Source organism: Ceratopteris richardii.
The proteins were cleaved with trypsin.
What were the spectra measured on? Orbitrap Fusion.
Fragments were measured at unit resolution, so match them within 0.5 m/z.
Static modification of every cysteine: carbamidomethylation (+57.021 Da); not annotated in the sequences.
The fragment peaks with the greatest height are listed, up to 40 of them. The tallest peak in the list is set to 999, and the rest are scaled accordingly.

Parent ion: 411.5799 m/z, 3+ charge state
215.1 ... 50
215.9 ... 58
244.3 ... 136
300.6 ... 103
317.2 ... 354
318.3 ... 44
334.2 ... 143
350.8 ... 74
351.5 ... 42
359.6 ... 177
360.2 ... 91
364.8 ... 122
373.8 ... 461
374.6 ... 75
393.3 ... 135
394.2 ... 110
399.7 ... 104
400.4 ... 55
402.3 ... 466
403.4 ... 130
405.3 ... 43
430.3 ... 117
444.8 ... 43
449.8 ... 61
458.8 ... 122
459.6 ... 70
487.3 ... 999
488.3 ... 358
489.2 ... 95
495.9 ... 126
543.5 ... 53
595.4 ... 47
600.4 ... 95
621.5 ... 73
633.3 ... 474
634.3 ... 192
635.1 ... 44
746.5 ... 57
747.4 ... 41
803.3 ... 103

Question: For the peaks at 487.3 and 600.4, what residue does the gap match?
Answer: A residue mass of 113.1, that of leucine or isoleucine (L/I), matches the observed gap of 113.1.

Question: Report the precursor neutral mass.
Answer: 1231.718 Da; that is (m/z − 1.00728) times 3.

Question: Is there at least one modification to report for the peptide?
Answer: Nope.

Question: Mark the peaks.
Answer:
* 317.2 = y3 +VAK
* 430.3 = y4 +I
* 487.3 = y5 +G
* 244.3 = y5²⁺
* 600.4 = y6 +L
* 300.6 = y6²⁺
* 633.3 = b5
* 746.5 = b6 +L
* 373.8 = b6²⁺
* 803.3 = b7 +G
* 402.3 = b7²⁺
* 458.8 = b8²⁺ +I
* 364.8 = b6-H2O²⁺
* 393.3 = b7-H2O²⁺
* 449.8 = b8-H2O²⁺
* 488.3 = y5 isotope
* 634.3 = b5 isotope

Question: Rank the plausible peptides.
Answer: KLFDELGIVAK
Confidence: very strong, 99%